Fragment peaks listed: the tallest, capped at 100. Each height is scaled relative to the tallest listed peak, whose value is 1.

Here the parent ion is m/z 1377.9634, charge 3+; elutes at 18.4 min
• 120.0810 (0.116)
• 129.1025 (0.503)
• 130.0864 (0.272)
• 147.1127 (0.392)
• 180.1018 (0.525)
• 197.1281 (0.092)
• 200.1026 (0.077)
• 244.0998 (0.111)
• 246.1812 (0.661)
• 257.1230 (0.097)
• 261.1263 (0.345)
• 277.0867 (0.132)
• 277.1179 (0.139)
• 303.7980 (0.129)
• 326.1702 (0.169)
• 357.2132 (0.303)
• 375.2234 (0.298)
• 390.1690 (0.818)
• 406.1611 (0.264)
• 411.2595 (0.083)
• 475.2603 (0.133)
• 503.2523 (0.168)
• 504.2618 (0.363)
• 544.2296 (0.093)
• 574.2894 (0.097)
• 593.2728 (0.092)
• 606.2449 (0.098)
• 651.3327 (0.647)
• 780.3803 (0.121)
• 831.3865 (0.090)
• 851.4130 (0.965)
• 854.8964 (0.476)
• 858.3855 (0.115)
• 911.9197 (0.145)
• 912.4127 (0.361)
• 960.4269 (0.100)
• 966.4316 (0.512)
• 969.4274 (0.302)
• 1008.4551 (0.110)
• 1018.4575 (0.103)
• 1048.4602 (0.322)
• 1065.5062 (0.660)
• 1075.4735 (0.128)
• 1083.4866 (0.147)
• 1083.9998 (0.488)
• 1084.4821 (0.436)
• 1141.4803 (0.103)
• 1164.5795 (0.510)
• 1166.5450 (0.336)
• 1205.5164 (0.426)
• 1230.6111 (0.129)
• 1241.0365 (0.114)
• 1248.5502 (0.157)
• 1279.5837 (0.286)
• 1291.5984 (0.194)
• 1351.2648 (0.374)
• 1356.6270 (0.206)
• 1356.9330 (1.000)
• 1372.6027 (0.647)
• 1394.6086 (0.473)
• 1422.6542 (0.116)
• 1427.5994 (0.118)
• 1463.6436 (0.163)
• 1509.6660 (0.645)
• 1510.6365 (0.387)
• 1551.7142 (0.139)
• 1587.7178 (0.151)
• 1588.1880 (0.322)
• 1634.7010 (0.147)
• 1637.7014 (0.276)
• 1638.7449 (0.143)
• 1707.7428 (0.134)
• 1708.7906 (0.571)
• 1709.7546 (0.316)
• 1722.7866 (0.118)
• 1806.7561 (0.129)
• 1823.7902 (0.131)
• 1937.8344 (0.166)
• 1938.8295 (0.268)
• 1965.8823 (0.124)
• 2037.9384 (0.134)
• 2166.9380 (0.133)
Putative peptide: LM[Oxidation]EIAQQQHAQQQTAGADASANN[Deamidated]AKDDDVVDAEFEEVK
Estimated probability: 0.55
Next best: LM[Oxidation]EIAQQQHAQQQTAGADASAN[Deamidated]NAKDDDVVDAEFEEVK - 0.30
The doubt is over which residue is modified.
Protein: Chaperone protein DnaK (dnaK, P0A6Z0)
Protein positions: 598-635
Organism: Escherichia coli
Precursor neutral mass: 4130.868 Da
Peaks accounted for, assuming the first: 147.1127 y1, 246.1812 y2, 375.2234 y3, 504.2618 y4, 651.3327 y5, 326.1702 y5^2+, 780.3803 y6, 851.4130 y7, 966.4316 y8, 1065.5062 y9, 1164.5795 y10, 1279.5837 y11, 1394.6086 y12, 1509.6660 y13, 1708.7906 y15, 854.8964 y15^2+, 1823.7902 y16, 912.4127 y16^2+, 1937.8344 y17, 969.4274 y17^2+, 1048.4602 y19^2+, 2166.9380 y20, 1083.9998 y20^2+, 1141.4803 y21^2+, 1205.5164 y23^2+, 1241.0365 y24^2+, 1587.7178 y30^2+, 261.1263 b2, 390.1690 b3, 503.2523 b4, 574.2894 b5, 1166.5450 b10, 1422.6542 b12, 1965.8823 b18, 129.1025 y1-H2O, 130.0864 y1-NH3, 357.2132 y3-H2O, 1806.7561 y16-NH3, 960.4269 y17-H2O^2+, 1075.4735 y20-NH3^2+, 1510.6365 y29-NH3^2+, 197.1281 b2-CH4SO, 1230.6111 b11-CH4SO, 475.2603 a4, 1356.6270 p-CH4SO^3+, 200.1026 int AQ, 257.1230 int QQ, 277.0867 int M[Oxidation]E, 277.1179 int EF, 406.1611 int EFE, 120.0810 imm. F, 1938.8295 y17 M+1

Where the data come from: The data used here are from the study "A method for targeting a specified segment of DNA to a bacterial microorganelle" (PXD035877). The sample material stems from Escherichia coli. enzyme=trypsin. Fragmentation was carried out by HCD.